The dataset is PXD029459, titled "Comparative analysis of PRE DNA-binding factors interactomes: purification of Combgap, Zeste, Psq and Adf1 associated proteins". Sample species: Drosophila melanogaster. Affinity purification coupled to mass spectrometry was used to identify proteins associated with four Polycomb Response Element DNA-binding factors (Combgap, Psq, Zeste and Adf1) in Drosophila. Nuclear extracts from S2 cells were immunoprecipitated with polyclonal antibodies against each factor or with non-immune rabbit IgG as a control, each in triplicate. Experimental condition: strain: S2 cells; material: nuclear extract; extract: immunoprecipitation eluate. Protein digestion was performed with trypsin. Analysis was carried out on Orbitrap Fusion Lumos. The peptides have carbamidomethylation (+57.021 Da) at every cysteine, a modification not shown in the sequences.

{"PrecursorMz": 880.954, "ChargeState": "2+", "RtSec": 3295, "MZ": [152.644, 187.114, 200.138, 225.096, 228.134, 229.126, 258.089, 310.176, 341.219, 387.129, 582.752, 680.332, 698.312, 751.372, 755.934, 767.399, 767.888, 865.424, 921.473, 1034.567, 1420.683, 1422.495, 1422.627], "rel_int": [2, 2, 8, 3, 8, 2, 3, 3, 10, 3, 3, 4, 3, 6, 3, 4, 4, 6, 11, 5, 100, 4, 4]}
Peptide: NLLPCELGLAGQNAYK [strong, 90%]
Modifications: only the fixed ones
Elemental formula: C77H125N21O24S
Calculated monoisotopic mass: 1759.8927 Da
Share of listed intensity explained: 81%
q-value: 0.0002
Protein match: Triosephosphate isomerase (Tpi, P29613)
Position in protein: 52-67
Protein's organism: Drosophila melanogaster
Order taken from the database: N1-L2, P4-E6, G8-L9, G11-A14, Y15-K16
Annotated peaks: 1420.683 = y13; 921.473 = y9; 341.219 = b3; 228.134 = b2; 200.138 = a2; 751.372 = y7; 1034.567 = y10; 680.332 = y6; 767.399 = y14(2+); 258.089 = PC internal; 310.176 = y2